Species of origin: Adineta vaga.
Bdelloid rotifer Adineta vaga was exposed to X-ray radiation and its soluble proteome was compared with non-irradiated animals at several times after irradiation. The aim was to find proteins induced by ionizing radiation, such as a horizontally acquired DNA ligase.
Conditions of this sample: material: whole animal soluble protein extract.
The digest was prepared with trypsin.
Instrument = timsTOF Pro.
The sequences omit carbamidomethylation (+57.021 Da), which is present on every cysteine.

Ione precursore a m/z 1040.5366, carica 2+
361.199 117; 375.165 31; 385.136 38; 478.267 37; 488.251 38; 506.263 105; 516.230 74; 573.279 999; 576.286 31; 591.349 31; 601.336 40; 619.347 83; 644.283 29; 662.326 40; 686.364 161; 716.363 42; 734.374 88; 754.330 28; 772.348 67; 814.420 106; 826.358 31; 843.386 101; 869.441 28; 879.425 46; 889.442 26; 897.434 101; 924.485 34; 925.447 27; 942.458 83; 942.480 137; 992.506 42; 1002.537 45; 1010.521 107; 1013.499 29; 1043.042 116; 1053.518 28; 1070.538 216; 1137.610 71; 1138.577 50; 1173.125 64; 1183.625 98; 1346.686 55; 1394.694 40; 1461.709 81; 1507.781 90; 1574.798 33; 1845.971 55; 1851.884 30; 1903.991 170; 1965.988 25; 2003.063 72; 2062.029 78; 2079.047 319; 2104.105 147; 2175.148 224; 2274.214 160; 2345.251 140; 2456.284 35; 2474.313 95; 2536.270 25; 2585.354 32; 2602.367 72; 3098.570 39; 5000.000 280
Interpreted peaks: 361.20 y(2), 573.28 y(4), 686.36 y(5), 814.42 y(6), 942.48 y(7), 1070.54 y(8), 1183.63 y(9), 1346.69 y(10), 1461.71 y(11), 1574.80 y(12), 506.26 b(5), 619.35 b(6), 734.37 b(7), 897.43 b(8), 1010.52 b(9), 1138.58 b(10), 1394.69 b(12), 1507.78 b(13), 925.45 y(7)-NH3, 1053.52 y(8)-NH3, 375.17 b(4)-H2O, 488.25 b(5)-H2O, 601.34 b(6)-H2O, 716.36 b(7)-H2O, 879.43 b(8)-H2O, 992.51 b(9)-H2O, 478.27 a(5), 591.35 a(6), 869.44 a(8)
Rank 1: ASSFLLDYIQQQIPDWR (prob. 99%)
Mods: none; Mass error: +7.7 ppm; Explained intensity: 51%; Bonds covered: 10 of 16; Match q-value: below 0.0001; Observed mass: 2079.059 Da; Residues the ladder does not order: A1-L5, P14-D15, W16-R17
Another precursor seems to contribute: DESALQQAVATVGPISVAIDAGHTSFQLYK, 3+, precursor 1039.54. Ions: 516.23 b(5), 772.35 b(7), 843.39 b(8), 942.46 b(9), 1903.99 y(18), 2003.06 y(19), 2104.11 y(20), 2175.15 y(21), 2274.21 y(22), 2345.25 y(23)